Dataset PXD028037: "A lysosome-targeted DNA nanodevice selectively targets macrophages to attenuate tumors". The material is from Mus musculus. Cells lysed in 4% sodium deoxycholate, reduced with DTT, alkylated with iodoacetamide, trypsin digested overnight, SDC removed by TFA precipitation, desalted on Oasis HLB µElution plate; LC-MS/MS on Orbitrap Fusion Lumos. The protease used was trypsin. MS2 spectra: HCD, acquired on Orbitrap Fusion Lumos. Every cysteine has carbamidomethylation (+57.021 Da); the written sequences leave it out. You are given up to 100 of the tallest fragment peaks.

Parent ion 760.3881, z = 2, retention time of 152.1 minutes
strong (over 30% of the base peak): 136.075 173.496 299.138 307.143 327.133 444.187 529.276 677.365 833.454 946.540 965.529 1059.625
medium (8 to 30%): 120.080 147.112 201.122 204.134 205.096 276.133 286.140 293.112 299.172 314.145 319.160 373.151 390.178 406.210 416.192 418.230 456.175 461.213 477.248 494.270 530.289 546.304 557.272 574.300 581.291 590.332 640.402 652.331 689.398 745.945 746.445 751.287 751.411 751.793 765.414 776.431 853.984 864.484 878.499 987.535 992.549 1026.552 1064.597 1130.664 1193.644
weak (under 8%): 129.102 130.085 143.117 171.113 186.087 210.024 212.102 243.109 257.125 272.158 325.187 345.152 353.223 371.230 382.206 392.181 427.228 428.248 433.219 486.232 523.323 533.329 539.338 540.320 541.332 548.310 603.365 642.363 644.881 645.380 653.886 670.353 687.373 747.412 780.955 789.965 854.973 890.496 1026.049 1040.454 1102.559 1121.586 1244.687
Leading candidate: YYEVSLLAYVN(+0.98)GK
ID confidence: very strong, 99%
PTMs: deamidation on N11
Precursor error: +0.7 ppm
Intensity explained: 28%
Bonds covered: 11 of 12
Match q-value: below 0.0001
Precursor neutral mass: 1518.762 Da
Fragment assignments:
299.14 → a2
136.08 → Y immonium
965.53 → y9
327.13 → b2
456.18 → b3
765.41 → y7
652.33 → y6
581.29 → y5
1193.64 → y11
1064.60 → y10
418.23 → y4
204.13 → y2
878.50 → y8
147.11 → y1
319.16 → y3
392.18 → internal-YEV
1102.56 → b9
130.09 → y1-17
129.10 → y1-18